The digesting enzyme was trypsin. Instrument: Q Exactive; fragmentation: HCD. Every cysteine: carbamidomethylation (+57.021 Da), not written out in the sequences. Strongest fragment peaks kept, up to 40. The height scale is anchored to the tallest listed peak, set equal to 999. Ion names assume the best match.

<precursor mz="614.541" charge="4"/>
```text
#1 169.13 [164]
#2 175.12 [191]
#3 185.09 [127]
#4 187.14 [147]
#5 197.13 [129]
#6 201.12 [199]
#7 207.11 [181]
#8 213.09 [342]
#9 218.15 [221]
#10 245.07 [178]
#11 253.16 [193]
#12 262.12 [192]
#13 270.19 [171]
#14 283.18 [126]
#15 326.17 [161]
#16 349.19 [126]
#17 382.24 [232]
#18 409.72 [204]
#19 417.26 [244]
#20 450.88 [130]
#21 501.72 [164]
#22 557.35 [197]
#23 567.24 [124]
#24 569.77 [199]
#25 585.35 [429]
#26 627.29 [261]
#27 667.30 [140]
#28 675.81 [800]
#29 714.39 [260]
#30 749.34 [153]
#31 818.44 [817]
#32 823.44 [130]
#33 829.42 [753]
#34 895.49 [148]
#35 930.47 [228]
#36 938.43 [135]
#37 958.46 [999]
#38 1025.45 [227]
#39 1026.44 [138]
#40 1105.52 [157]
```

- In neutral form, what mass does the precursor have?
  A neutral mass of 2454.135 Da follows from (m/z − 1.00728) × 4.

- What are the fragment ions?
  218.15 (y2); 349.19 (y3); 938.43 (y8); 1025.45 (y9); 569.77 (y10++); 627.29 (y11++); 675.81 (y12++); 450.88 (y12+++); 749.34 (y13++); 270.19 (b2); 417.26 (b3); 585.35 (b5); 714.39 (b6); 829.42 (b7); 958.46 (b8); 1105.52 (b9); 201.12 (y2-NH3); 667.30 (y12-NH3++); 253.16 (b2-NH3); 557.35 (a5); 930.47 (a8); 185.09 (int. PD-CO); 213.09 (int. PD); 326.17 (int. PDL)

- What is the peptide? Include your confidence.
  LRFPAEDEFPDLSSHNNHMAK (prob. 0.99)

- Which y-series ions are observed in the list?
  y2, y3, y8, y9, y10, y11, y12 and y13.

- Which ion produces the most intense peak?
  The peak at m/z 958.46 is b8: the first 8 residues (LRFPAEDE), charge 1+.